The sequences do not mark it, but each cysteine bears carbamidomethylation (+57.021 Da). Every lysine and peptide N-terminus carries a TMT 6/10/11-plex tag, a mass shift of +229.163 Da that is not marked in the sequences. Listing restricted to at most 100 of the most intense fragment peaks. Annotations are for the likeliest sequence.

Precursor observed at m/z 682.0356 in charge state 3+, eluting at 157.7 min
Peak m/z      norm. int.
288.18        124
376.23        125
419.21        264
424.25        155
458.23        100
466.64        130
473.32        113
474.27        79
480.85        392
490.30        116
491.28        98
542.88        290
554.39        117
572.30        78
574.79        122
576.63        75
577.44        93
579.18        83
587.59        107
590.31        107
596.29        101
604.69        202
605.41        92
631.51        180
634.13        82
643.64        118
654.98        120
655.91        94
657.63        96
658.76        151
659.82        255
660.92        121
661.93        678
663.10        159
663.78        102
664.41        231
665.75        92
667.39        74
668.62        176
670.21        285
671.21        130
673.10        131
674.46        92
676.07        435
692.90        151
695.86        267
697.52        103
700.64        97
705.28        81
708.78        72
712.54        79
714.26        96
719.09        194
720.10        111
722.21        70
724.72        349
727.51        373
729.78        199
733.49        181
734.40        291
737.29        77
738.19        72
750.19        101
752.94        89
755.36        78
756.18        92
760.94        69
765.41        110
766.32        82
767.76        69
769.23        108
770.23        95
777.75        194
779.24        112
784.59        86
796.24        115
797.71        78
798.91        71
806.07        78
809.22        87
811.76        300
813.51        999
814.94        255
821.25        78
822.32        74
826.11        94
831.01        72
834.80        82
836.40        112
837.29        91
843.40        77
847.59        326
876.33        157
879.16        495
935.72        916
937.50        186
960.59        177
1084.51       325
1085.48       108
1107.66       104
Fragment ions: y2 288.18, y3 419.21, y4 490.30, y6 765.41, y7 836.40, y8 937.50, y9 1084.51, y9(2+) 542.88, b3 605.41, b4 733.49, b5 847.59, b6 960.59, b6(2+) 480.85, b7 1107.66, b7(2+) 554.39, b10(2+) 714.26, b12(2+) 813.51, b13(2+) 879.16, b14(2+) 935.72, a3 577.44, precursor-H2O(3+) 676.07, y9 iso1 1085.48
Leading candidate: LVYQNIFTAM(ox)QAMIR
How sure: 0.99
Molecular formula: C89[13C]4H151N22[15N]O24S2
Mass error: +0.1 ppm
Share of listed intensity explained: 37%
Bond coverage: 12 of 14
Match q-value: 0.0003

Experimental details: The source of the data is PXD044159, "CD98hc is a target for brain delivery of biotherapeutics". The specimen is from Homo sapiens. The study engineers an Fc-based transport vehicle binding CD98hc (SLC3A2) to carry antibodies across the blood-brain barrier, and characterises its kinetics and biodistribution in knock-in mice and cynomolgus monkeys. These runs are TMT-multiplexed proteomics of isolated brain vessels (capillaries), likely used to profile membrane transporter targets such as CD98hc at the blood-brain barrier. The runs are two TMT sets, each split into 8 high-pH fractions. enzyme=trypsin. Fragmentation was carried out by CID, with Orbitrap Fusion as the instrument. Expect fragment mass errors of up to 0.5 m/z.